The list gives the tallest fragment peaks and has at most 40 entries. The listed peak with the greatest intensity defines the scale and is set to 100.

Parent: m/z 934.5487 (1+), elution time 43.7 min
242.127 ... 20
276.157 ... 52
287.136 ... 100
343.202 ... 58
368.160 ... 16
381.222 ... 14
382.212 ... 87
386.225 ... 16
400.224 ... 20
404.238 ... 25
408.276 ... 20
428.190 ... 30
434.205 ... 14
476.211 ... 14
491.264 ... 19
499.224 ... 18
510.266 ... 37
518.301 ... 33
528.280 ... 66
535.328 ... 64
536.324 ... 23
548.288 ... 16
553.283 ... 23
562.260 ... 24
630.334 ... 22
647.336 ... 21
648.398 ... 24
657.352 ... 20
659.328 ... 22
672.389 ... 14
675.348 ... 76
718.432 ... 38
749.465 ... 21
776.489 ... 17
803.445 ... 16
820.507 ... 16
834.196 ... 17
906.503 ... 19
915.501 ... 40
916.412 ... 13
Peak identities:
  535.328 y_4
  749.465 y_6 +TL
  287.136 b_3 +GQT
  400.224 b_4 +L
  528.280 b_5 +Q
  675.348 b_6 +F
  803.445 b_7 +K
  518.301 y_4-17
  382.212 b_4-18
  510.266 b_5-18
  343.202 QTL internal
  536.324 y_4 isotope
Possible peptides:
#1 GQTLQFKL | almost certain, 99%
Elemental formula: C43H71N11O12
Precursor mass error: +14.0 ppm
Matched intensity: 50%
Bond coverage: 6 of 7
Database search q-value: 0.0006
Source protein: NHL repeat-containing protein 2 (NHLRC2, Q8NBF2)
Position in protein: 611-618
Residues whose order the peaks leave open: G1-Q2

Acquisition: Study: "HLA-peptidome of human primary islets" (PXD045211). The analysed material came from Homo sapiens. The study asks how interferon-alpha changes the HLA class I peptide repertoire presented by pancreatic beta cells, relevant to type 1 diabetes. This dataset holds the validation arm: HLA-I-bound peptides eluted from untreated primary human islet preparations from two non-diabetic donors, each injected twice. Experimental condition: material: pancreatic islets; clinical group: non-diabetic donor; treatment: none (untreated); extract: HLA class I-bound peptides (W6/32 immunoprecipitation). Data were acquired on peptides that had not been treated with a protease. Instrument | timsTOF SCP.